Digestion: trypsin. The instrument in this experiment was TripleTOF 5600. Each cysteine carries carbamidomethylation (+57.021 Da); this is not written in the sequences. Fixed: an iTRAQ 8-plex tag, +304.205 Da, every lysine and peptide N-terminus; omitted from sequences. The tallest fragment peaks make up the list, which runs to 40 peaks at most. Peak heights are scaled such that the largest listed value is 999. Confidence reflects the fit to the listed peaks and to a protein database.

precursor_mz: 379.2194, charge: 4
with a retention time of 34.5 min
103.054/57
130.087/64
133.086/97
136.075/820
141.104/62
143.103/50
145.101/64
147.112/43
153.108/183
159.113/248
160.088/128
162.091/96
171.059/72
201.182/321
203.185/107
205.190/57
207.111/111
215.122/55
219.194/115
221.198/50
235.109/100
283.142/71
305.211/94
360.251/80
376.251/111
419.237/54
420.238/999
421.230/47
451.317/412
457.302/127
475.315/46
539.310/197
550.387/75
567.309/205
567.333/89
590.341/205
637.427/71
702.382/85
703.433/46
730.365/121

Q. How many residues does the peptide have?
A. It contains 7 residues.

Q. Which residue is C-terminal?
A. K = lysine.

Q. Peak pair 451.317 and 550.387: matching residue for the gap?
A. Here the gap is 99.070, a match for valine (V) with its residue mass of 99.068.

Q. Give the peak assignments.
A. 451.317 is y1 +K, 550.387 is y2 +V, 637.427 is y3 +S, 420.238 is b1 +D, 567.309 is b2 +F, 730.365 is b3 +Y, 539.310 is a2, 702.382 is a3, 207.111 is internal-FS-CO, 235.109 is internal-FS, 136.075 is immonium Y, 305.211 is whole tag

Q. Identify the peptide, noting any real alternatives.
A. DFYFSVK (high)

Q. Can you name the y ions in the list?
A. y1, y2 and y3.